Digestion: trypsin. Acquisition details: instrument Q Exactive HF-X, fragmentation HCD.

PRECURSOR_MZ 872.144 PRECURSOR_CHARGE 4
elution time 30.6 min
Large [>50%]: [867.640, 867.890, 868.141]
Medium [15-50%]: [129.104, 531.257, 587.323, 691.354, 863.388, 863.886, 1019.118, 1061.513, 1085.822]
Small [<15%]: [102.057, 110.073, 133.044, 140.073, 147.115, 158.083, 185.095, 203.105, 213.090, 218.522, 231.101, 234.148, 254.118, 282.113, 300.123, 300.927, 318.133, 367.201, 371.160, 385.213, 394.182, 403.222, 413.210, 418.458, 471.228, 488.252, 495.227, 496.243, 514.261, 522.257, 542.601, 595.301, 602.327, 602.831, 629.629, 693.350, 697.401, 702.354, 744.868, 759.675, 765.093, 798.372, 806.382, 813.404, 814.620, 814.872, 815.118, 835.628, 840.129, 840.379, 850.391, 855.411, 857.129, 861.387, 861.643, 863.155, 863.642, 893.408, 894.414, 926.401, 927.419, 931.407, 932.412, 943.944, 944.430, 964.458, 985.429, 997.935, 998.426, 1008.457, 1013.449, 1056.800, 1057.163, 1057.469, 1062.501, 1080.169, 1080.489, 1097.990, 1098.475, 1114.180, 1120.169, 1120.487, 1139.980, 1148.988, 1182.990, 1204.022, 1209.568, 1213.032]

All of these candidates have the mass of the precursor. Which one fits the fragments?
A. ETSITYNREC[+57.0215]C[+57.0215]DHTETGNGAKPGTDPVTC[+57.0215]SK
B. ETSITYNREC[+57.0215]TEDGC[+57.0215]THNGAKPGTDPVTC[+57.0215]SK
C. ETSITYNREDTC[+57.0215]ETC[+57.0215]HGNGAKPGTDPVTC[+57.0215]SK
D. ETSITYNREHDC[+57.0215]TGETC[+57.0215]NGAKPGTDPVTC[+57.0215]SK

Answer: C

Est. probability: 0.99
Fragment annotation: 102.057 [a1] | 110.073 [imm H] | 129.104 [y1-H2O] | 133.044 [imm C(cam)] | 147.115 [y1] | 203.105 [a2] | 213.090 [b2-H2O] | 231.101 [b2] | 234.148 [y2] | 300.123 [b3-H2O] | 318.133 [b3] | 371.160 [internal PGTD] | 394.182 [y3] | 403.222 [internal TSIT] | 413.210 [b4-H2O] | 495.227 [y4] | 514.261 [b5-H2O] | 522.257 [y10-H2O 2+] | 531.257 [y10 2+] | 542.601 [y16 3+] | 595.301 [y11 2+] | 629.629 [y18 3+] | 691.354 [y6] | 744.868 [y15 2+] | 759.675 [y21 3+] | 806.382 [y7] | 813.404 [y16 2+] | 814.620 [y29 4+] | 814.872 [y29 4+ isotope] | 815.118 [y29 4+ 2nd isotope] | 867.640 [parent-H2O 4+] | 867.890 [parent-NH3 4+] | 868.141 [parent-NH3 4+ isotope] | 893.408 [y17 2+] | 932.412 [b25 3+] | 943.944 [y18 2+] | 964.458 [y9] | 985.429 [y26 3+] | 1008.457 [y19 2+] | 1019.118 [y27 3+] | 1056.800 [y28 3+] | 1061.513 [y10] | 1085.822 [y29 3+] | 1139.980 [b20-H2O 2+] | 1148.988 [b20 2+] | 1204.022 [b21-H2O 2+] | 1209.568 [b10] | 1213.032 [b21 2+]